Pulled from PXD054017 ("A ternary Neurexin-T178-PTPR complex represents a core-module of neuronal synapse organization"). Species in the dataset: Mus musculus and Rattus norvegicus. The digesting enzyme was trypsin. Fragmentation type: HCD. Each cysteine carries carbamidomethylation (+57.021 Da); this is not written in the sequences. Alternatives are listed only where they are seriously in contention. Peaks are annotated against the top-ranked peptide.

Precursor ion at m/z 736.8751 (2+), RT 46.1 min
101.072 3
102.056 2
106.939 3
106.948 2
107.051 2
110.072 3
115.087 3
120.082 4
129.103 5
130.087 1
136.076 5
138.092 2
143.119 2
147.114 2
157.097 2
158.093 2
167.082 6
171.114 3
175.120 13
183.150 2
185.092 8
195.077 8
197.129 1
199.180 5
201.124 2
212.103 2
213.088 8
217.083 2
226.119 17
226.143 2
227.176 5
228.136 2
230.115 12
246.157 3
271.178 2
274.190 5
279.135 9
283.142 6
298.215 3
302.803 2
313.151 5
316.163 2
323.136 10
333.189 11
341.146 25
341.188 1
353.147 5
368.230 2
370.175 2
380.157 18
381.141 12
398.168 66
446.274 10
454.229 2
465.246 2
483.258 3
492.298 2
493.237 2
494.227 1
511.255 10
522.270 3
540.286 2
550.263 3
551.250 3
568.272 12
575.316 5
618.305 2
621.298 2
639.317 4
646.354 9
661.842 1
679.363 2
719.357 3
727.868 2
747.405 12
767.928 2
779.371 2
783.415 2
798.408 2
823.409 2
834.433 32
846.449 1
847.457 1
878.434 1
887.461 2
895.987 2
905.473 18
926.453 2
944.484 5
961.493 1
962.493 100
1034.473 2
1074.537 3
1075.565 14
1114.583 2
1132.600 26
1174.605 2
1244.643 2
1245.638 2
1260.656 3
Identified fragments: 175.120 = y1 +R | 246.157 = y2 +A | 333.189 = y3 +S | 446.274 = y4 +I | 575.316 = y5 +E | 646.354 = y6 +A | 747.405 = y7 +T | 834.433 = y8 +S | 905.473 = y9 +A | 962.493 = y10 +G | 1132.600 = y12 +GL | 1260.656 = y13 +Q | 679.363 = y14(2+) +P | 213.088 = b2 +(+27.99)-SP | 341.146 = b3 +Q | 398.168 = b4 +G | 511.255 = b5 +L | 568.272 = b6 +G | 639.317 = b7 +A | 158.093 = y1-NH3 | 316.163 = y3-NH3 | 887.461 = y9-H2O | 944.484 = y10-H2O | 1114.583 = y12-H2O | 195.077 = b2-H2O | 323.136 = b3-H2O | 380.157 = b4-H2O | 381.141 = b4-NH3 | 493.237 = b5-H2O | 494.227 = b5-NH3 | 550.263 = b6-H2O | 551.250 = b6-NH3 | 621.298 = b7-H2O | 185.092 = a2 | 313.151 = a3 | 370.175 = a4 | 483.258 = a5 | 727.868 = precursor-H2O(2+) | 143.119 = int. GL-CO | 171.114 = int. GL | 201.124 = int. IS | 226.119 = int. PQ | 228.136 = int. GLG | 283.142 = int. PQG | 101.072 = Q immonium | 102.056 = E immonium
Top candidate: (+27.99)-SPQGLGASTAEISAR - medium, 80% or S(+27.99)PQGLGASTAEISAR - very low, 5%
The site of the modification is ambiguous.